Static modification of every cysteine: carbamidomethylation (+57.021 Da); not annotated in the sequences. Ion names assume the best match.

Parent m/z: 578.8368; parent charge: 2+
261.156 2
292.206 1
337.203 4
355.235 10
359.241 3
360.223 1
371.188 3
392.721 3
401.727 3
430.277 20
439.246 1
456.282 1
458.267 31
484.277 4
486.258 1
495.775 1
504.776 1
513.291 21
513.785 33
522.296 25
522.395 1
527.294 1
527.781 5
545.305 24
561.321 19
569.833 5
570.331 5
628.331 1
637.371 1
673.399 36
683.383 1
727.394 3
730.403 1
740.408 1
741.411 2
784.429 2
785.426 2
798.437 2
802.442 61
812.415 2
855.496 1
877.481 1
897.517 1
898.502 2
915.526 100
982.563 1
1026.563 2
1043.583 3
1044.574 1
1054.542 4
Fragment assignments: y3 +LAR at 359.241, y4 +A at 430.277, y5 +D at 545.305, y6 +K at 673.399, y6^2 at 337.203, y7 +E at 802.442, y7^2 at 401.727, y8 +I at 915.526, y8^2 at 458.267, y9 +Q at 1043.583, y9^2 at 522.296, b3 +LQI at 355.235, b4 +E at 484.277, b6 +KD at 727.394, b7 +A at 798.437, b9 +LA at 982.563, y5-H2O at 527.294, y7-H2O at 784.429, y7-H2O^2 at 392.721, y8-H2O at 897.517, y8-NH3 at 898.502, y9-NH3 at 1026.563, y9-H2O^2 at 513.291, y9-NH3^2 at 513.785, a4 at 456.282, parent-H2O^2 at 569.833, parent-NH3^2 at 570.331, internal IEKD at 486.258
Likeliest peptide: LQIEKDALAR
Match probability: 99%
Close rivals: n/a
PTMs: none
Formula: C50H89N15O16
Calculated monoisotopic mass: 1155.6612 Da
Mass error: -1.8 ppm
Matched intensity: 88%
From protein: PspA/IM30 family protein (MXAN_5703, Q1D0I2)
Taxon: Myxococcus xanthus

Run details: Source species: Myxococcus xanthus DK 1622. The sample: strain: DK1622 background; material: cells. Digestion protease: trypsin. The spectra come from Orbitrap Exploris 480, and fragmentation was by HCD.